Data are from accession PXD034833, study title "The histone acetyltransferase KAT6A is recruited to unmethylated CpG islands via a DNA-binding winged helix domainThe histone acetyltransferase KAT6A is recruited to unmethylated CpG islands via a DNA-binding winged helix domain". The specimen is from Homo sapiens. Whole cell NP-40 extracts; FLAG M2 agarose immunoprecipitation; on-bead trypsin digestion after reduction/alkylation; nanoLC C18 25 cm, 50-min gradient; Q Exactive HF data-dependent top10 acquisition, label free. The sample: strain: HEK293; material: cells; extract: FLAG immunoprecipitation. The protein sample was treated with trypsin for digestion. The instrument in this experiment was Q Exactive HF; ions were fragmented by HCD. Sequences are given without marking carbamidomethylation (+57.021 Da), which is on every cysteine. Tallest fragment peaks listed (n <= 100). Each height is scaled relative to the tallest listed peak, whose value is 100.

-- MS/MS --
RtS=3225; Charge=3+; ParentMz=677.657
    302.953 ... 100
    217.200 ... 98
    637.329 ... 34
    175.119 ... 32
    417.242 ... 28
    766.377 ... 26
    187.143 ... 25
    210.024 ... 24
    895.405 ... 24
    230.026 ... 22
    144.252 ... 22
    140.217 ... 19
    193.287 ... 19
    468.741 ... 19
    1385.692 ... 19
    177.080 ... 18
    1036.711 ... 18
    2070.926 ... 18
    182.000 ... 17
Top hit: ITLSSQSASSSSEEGYLER
Confidence: probable, 90%
Other contenders: -
Molecular formula: C83H135N23O36 | Source protein: Histone acetyltransferase KAT6A (KAT6A, Q92794) | Organism: Homo sapiens
Labelled peaks: {"y1": 175.119, "a2": 187.143, "y3": 417.242, "y5": 637.329, "y6": 766.377, "y7": 895.405}